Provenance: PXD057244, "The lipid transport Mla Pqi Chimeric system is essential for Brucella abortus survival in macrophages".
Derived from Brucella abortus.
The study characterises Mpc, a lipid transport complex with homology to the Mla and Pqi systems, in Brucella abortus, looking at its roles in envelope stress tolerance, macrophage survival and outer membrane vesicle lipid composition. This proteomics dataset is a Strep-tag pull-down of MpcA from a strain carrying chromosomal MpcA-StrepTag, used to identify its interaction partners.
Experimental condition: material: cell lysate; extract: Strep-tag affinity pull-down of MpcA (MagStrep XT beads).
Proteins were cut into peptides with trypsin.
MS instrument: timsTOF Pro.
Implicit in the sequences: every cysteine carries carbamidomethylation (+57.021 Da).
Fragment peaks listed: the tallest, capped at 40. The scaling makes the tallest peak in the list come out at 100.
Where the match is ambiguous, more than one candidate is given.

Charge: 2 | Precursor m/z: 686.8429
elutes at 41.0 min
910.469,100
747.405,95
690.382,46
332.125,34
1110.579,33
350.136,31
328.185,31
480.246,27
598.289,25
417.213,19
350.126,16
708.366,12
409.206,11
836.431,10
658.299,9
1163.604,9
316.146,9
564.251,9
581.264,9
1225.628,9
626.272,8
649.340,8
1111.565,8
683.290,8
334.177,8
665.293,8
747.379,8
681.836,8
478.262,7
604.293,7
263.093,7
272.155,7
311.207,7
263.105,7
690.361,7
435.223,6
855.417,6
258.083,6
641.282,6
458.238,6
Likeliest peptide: FDSLYGPIAFDK (prob. 99%)
Modifications: none
Chemical formula: C66H93N13O19
Precursor error: +0.1 ppm
Backbone bonds with an ion: 9 of 11
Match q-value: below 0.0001
From protein: Leu/Ile/Val-binding protein homolog 5 (BruAb2_1129, Q576D4)
Location: 354-365
Species: Brucella abortus
Order taken from the database: P7-I8, D11-K12
Annotated peaks: y8 910.469, y7 747.405, y6 690.382, b3-H2O 332.125, y10 1110.579, b3 350.136, y4 480.246, a5 598.289, y3 409.206, y11 1225.628, b5 626.272, b10 1111.565, b6 683.290, internal LYG 334.177, b6-H2O 665.293, y11-H2O²⁺ 604.293, b2 263.105